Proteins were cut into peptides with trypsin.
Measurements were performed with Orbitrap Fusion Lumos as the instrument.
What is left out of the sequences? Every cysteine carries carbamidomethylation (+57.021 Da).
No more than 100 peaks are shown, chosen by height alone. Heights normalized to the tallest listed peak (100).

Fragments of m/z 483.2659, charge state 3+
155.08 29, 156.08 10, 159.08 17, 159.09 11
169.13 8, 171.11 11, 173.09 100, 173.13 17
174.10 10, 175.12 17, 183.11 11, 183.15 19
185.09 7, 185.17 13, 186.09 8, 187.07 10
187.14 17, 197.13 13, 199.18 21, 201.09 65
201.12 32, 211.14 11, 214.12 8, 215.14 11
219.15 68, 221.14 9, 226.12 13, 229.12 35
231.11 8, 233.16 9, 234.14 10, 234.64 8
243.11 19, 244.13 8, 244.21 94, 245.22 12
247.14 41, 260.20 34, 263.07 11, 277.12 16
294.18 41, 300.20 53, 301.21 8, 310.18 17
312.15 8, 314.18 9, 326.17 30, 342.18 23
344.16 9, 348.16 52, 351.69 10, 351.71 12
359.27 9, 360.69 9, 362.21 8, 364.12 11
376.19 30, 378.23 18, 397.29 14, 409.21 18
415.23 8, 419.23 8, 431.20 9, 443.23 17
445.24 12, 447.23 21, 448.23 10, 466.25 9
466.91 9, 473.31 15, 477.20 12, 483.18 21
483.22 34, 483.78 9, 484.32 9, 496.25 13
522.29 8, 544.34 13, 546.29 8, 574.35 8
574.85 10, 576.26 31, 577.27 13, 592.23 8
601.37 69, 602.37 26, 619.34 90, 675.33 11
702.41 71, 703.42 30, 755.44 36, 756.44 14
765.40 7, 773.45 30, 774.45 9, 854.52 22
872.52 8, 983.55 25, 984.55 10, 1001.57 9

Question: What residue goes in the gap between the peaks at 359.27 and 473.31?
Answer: The spacing of 114.04 matches asparagine (N), whose residue mass is 114.04.

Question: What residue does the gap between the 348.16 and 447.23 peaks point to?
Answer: The two peaks differ by 99.07; this matches valine (V), residue mass 99.07.

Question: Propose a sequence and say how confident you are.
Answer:
- AEFVEVATGANVLK (confidence 99%)

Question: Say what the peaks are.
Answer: 260.20 -> y2 | 359.27 -> y3 | 473.31 -> y4 | 544.34 -> y5 | 601.37 -> y6 | 702.41 -> y7 | 351.71 -> y7²⁺ | 773.45 -> y8 | 872.52 -> y9 | 1001.57 -> y10 | 201.09 -> b2 | 348.16 -> b3 | 447.23 -> b4 | 576.26 -> b5 | 675.33 -> b6 | 755.44 -> y8-H2O | 378.23 -> y8-H2O²⁺ | 854.52 -> y9-H2O | 983.55 -> y10-H2O | 173.09 -> a2 | 419.23 -> a4 | 243.11 -> int. GAN | 342.18 -> int. GANV | 344.16 -> int. TGAN | 376.19 -> int. EFV | 174.10 -> a2+i | 448.23 -> b4+i | 577.27 -> b5+i | 602.37 -> y6+i | 703.42 -> y7+i | 756.44 -> y8-H2O+i | 774.45 -> y8+i | 984.55 -> y10-H2O+i

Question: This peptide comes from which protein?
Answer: Nuclease domain containing protein (EHI_101240, C4M8B5), residues 697 to 710.